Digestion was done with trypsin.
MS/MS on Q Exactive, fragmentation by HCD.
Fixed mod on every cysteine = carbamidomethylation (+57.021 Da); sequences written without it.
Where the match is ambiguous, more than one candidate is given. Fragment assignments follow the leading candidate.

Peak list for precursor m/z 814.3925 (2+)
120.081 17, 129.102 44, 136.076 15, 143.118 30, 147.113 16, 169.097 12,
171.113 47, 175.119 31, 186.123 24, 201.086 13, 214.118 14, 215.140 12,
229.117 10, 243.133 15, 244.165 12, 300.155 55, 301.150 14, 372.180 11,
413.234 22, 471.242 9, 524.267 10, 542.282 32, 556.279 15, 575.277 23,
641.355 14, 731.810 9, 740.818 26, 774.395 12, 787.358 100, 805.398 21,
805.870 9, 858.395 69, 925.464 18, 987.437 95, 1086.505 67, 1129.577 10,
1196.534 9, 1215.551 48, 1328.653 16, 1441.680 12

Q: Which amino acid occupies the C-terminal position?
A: Arginine (R)

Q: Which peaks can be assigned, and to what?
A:
175.119  y1 +R
575.277  y5
787.358  y7 +PD
858.395  y8 +A
987.437  y9 +E
1086.505  y10 +V
1215.551  y11 +E
171.113  b2 +AV
300.155  b3 +E
542.282  b5 +LE
641.355  b6 +V
524.267  b5-H2O
143.118  a2
169.097  int(AP)
201.086  int(EA)
215.140  int(EL-CO)
229.117  int(VE)
243.133  int(EL)
471.242  int(VELE)

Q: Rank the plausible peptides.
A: AVELEVEAPDAEEAR
P(correct): 0.99

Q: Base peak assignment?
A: Ion: y7. m/z: 787.358. Corresponds to the last 7 residues (PDAEEAR), charge 1+.

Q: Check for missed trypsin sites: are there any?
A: The peptide contains none.

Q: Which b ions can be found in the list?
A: b2, b3, b5 and b6.

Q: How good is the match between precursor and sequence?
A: Calculated m/z: 814.3941; error: -2.0 ppm.